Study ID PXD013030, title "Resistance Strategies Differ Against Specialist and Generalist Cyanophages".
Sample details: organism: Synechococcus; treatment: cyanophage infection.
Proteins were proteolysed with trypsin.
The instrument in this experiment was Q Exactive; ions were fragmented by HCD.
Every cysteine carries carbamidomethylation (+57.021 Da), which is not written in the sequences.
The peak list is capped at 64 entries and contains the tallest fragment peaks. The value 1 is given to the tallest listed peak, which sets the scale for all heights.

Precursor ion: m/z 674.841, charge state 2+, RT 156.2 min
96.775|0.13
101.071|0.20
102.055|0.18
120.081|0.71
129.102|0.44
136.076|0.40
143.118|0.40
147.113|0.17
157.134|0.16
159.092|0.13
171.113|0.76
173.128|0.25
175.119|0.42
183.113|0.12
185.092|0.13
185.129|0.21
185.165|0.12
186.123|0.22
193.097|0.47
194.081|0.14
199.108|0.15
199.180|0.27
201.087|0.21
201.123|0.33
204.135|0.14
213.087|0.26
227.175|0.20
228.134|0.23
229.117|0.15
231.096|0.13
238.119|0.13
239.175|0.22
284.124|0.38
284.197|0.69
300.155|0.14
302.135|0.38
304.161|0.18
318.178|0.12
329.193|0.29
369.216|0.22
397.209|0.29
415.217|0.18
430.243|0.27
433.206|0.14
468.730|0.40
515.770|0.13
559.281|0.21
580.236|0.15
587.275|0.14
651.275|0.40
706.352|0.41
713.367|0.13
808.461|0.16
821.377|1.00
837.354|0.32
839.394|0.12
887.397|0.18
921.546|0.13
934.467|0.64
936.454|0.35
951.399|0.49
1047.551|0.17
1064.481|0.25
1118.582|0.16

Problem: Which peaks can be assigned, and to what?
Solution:
- 102.055: a1
- 120.081: Imm-F
- 175.119: y1
- 213.087: b2-H2O
- 231.096: b2
- 284.124: b3-H2O
- 302.135: b3
- 329.193: y3
- 397.209: b4-H2O
- 415.217: b4
- 430.243: y4
- 515.770: y9-NH3^2+
- 559.281: y5
- 706.352: y6
- 821.377: y7
- 934.467: y8
- 1047.551: y9
- 1118.582: y10

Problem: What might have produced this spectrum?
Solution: ETALLDFETPGR
P(correct): 0.99

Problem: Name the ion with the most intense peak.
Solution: The identity of the m/z 821.377 peak is y7: the last 7 residues (DFETPGR), charge 1+.

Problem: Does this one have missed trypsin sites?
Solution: None.

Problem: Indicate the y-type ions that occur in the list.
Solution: y1, y3, y4, y5, y6, y7, y8, y9 and y10.

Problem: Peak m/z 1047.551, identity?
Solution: That peak, m/z 1047.551, is y9: the last 9 residues (LLDFETPGR), charge 1+.